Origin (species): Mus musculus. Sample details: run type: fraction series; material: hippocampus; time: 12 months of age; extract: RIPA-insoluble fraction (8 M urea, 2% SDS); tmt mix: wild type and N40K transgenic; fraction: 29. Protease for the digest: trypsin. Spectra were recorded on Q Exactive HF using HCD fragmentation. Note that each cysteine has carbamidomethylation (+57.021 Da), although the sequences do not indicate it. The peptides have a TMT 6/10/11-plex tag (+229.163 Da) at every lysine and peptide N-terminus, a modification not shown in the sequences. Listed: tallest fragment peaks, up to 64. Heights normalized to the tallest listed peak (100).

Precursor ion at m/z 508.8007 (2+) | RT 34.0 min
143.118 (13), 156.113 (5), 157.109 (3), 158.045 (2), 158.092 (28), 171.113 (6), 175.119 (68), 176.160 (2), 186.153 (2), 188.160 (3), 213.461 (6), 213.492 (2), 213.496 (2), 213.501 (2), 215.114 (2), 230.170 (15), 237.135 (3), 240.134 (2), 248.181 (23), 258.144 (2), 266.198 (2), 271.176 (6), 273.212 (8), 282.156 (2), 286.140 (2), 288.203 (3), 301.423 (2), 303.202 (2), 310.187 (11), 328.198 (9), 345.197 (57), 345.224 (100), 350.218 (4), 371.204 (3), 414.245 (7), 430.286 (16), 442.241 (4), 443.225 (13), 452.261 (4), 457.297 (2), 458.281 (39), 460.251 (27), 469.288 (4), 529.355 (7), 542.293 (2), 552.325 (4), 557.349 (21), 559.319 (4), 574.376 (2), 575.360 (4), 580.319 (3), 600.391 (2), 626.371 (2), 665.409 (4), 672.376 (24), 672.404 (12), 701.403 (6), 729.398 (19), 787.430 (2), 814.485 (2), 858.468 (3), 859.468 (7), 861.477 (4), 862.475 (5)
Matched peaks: y3 345.224, y1 175.119, b1 345.197, y1-NH3 158.092, b4 672.376, b5 729.398, whole tag 230.170, int. GL-CO 143.118, y6 672.404, y3-NH3 328.198, y2-NH3 271.176, a5 701.403, int. GL 171.113, y2 288.203, y1-H2O 157.109
Putative peptide: DTLP[+15.9949]GLR (confidence 0.60); or another sequence or form (confidence 0.40)
Neutral mass: 1015.587 Da